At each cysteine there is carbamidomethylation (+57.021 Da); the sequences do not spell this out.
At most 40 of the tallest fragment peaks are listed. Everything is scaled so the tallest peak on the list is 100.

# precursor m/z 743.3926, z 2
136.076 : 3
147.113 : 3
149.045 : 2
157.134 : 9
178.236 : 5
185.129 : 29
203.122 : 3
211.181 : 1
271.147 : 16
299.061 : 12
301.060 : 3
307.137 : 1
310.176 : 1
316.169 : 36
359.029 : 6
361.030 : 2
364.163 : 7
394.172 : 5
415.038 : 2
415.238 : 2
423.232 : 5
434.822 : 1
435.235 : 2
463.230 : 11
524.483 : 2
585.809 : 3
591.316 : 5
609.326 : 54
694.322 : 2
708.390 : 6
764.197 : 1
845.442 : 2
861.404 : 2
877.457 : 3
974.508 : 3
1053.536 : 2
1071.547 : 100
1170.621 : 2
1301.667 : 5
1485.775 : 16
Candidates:
* ALMVPEHVPTTYK (near certain)
Mods: none
Formula: C68H108N16O19S
Theoretical neutral mass: 1484.7697 Da
Error: +0.6 ppm
Share of listed intensity explained: 83%
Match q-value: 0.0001
Residues whose order the peaks leave open: A1-L2, P5-E6
Ions assigned: {"1071.547": "y9", "609.326": "y5", "316.169": "b3", "185.129": "b2", "1485.775": "parent", "463.230": "internal VPEH", "157.134": "a2", "364.163": "internal PEH", "708.390": "y6", "423.232": "y7++", "591.316": "y5-H2O", "1301.667": "y11", "147.113": "y1", "585.809": "y10++", "877.457": "b8", "974.508": "b9", "136.076": "Y immonium", "1170.621": "y10", "845.442": "y7", "435.235": "internal HVPT", "1053.536": "y9-H2O", "415.238": "b4", "310.176": "y2"}

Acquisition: The study covers Spodoptera frugiperda and Trichoplusia ni. The peptides result from digestion with trypsin. Multiply charged fragments may be listed at their singly charged m/z, since the data were charge-deconvoluted.